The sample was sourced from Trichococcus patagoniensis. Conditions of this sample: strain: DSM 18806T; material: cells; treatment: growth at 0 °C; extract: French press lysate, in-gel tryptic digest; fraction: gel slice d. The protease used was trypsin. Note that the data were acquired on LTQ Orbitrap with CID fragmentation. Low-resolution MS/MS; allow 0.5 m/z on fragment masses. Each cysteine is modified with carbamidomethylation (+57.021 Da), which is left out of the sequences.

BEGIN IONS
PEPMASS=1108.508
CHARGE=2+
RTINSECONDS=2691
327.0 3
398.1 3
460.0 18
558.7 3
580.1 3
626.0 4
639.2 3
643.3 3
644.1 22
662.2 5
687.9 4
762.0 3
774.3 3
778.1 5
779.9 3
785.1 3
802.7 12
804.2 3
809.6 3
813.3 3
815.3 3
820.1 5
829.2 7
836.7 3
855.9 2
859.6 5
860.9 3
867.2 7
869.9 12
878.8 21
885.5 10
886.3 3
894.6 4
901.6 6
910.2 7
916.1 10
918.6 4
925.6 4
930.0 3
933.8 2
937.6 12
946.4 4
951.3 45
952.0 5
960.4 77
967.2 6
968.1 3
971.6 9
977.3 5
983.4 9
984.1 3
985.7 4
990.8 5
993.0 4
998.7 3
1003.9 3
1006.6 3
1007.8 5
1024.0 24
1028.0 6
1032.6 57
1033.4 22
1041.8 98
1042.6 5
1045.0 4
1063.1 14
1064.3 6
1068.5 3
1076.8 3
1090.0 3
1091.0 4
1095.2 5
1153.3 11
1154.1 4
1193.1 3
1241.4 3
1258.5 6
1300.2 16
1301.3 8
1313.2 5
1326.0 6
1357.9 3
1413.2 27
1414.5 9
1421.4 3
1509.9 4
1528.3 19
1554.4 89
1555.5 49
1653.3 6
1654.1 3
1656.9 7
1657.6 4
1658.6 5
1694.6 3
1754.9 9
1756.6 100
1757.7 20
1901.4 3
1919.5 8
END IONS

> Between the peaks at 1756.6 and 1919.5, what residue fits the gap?
The gap equals 162.9 and corresponds to tyrosine (Y), which has a residue mass of 163.1.

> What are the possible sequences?
SDAGMTVPSHGLFLDEVYYD 0.99

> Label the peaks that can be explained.
* 460.0 = y3
* 687.9 = y5
* 916.1 = y7
* 1063.1 = y8
* 1554.4 = y13
* 971.6 = y17^2
* 983.4 = b10
* 1153.3 = b12
* 1300.2 = b13
* 1413.2 = b14
* 1528.3 = b15
* 1657.6 = b16
* 1756.6 = b17
* 878.8 = b17^2
* 1919.5 = b18
* 960.4 = b18^2
* 1041.8 = b19^2
* 785.1 = y6-H2O
* 644.1 = b7-H2O
* 869.9 = b17-H2O^2
* 951.3 = b18-H2O^2
* 1064.3 = y8 M+1
* 1154.1 = b12 M+1
* 1301.3 = b13 M+1
* 1555.5 = y13 M+1
* 1658.6 = b16 M+1
* 1757.7 = b17 M+1

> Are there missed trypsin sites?
The peptide contains none.